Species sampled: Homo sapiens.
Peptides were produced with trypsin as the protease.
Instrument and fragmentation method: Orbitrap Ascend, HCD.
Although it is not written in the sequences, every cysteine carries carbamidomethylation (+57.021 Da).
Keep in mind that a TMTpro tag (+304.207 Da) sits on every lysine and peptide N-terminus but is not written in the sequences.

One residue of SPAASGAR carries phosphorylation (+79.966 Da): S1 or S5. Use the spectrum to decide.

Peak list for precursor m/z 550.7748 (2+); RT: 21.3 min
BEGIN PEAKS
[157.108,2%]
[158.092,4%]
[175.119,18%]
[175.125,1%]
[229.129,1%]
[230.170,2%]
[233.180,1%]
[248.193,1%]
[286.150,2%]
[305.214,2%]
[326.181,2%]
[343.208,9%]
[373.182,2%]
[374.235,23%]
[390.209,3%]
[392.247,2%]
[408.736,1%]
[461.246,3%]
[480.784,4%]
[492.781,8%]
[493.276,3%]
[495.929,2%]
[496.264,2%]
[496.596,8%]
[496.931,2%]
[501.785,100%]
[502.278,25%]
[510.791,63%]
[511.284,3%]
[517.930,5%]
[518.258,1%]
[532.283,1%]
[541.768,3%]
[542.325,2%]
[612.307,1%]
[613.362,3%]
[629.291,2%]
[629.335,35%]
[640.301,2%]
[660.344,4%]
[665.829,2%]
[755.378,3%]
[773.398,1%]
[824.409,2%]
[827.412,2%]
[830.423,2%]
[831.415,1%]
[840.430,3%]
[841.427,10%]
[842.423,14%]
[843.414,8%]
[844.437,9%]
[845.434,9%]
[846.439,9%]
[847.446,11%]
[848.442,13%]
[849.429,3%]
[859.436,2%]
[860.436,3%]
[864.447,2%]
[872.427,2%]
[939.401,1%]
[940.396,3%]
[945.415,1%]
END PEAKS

The residue carrying it is S1: S[Phospho]PAASGAR. The fragment evidence, y4 at 390.209, y5 at 461.246 and y7 at 629.335, agrees with S1 but not with S5.

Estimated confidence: 99%
Identified fragments:
* 157.108 = y1-H2O
* 158.092 = y1-NH3
* 175.119 = y1
* 229.129 = y2-NH3
* 286.150 = y3-NH3
* 305.214 = whole tag
* 373.182 = y4-NH3
* 390.209 = y4
* 461.246 = y5
* 501.785 = p-H3PO4^2
* 532.283 = y6
* 541.768 = p-H2O^2
* 542.325 = b3-H3PO4
* 612.307 = a3
* 613.362 = b4-H3PO4
* 629.335 = y7
* 640.301 = b3